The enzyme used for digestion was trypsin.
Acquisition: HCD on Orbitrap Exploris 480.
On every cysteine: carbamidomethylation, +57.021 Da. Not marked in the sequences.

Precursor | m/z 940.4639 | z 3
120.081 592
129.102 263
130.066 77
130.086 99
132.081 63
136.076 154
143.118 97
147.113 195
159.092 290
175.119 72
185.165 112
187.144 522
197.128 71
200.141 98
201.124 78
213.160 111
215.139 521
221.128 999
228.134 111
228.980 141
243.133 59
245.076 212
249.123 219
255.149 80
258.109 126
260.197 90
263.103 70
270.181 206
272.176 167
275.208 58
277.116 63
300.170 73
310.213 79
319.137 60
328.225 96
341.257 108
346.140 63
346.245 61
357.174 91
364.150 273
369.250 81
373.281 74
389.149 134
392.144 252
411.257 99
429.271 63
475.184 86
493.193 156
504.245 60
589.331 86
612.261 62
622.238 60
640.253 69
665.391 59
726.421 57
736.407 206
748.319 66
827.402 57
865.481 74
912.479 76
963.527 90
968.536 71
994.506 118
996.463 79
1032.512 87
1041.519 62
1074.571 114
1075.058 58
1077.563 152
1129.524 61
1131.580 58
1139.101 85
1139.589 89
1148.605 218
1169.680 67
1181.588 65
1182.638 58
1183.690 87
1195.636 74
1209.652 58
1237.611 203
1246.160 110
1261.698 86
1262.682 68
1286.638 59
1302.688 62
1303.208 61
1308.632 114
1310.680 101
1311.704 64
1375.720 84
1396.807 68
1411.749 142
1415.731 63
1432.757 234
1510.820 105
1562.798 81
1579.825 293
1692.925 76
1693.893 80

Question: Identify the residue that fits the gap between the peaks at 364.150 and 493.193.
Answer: The spacing comes out at 129.043. That corresponds to glutamate (E), residue mass 129.043.

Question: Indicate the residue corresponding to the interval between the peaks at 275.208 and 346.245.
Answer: A gap of 71.037 fits alanine (A), residue mass 71.037.

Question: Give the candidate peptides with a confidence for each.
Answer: TFDEFVQEMIFGNLANNIFNEAKK (high, 99%)

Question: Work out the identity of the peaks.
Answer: 120.081: F immonium | 129.102: y1-H2O | 130.086: y1-NH3 | 147.113: y1 | 221.128: a2 | 249.123: b2 | 275.208: y2 | 346.140: b3-H2O | 346.245: y3 | 357.174: int. VQE | 364.150: b3 | 389.149: int. QEM | 392.144: int. FDE | 475.184: b4-H2O | 493.193: b4 | 504.245: int. EFVQ | 589.331: y5 | 912.479: y16 2+ | 963.527: y8 | 1032.512: y18-NH3 2+ | 1077.563: y9 | 1131.580: y10-NH3 | 1148.605: y10 | 1261.698: y11 | 1415.731: y13-NH3 | 1432.757: y13 | 1562.798: y14-NH3 | 1579.825: y14
Probable second peptide in the scan: VLGVVTTTDLLYMAAALK/2 at m/z 940.03, with 213.160: b2 | 260.197: y2 | 270.181: b3 | 369.250: b4 | 1209.652: y11 | 1411.749: y13 | 1510.820: y14